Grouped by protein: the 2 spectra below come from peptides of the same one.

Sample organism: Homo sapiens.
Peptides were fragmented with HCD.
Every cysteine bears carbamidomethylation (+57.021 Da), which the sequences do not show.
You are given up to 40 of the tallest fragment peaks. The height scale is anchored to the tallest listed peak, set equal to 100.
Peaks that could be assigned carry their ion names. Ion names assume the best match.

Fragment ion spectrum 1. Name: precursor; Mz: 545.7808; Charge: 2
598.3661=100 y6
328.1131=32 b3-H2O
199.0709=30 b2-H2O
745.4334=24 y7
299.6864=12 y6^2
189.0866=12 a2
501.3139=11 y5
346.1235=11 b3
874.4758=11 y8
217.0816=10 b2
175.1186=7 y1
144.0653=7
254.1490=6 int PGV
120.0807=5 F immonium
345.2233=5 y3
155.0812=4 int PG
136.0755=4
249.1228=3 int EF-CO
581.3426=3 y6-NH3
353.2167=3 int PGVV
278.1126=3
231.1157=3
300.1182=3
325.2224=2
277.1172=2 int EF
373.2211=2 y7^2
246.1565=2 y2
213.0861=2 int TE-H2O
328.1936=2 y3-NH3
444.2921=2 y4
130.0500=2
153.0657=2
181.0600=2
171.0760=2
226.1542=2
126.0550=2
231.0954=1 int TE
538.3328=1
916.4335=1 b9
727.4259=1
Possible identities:
1) DTEFPGVVAR - very high

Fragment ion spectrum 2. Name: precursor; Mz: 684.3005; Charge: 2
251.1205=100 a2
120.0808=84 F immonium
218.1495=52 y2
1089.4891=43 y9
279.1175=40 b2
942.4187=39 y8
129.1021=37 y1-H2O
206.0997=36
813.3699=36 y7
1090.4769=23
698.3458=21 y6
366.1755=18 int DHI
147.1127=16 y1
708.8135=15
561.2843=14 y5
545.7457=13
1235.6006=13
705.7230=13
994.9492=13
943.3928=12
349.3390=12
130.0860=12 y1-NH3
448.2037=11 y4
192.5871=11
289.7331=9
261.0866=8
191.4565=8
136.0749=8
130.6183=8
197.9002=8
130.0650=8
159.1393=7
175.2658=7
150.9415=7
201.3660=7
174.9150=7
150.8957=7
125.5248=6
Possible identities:
1) MFFEDHIDDAK - very high

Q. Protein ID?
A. CCR4-NOT transcription complex subunit 7 (CNOT7, Q9UIV1).

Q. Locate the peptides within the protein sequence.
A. DTEFPGVVAR (40-49), MFFEDHIDDAK (244-254).

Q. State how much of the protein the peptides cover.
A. Residue count: 21 covered of 285 total (7%).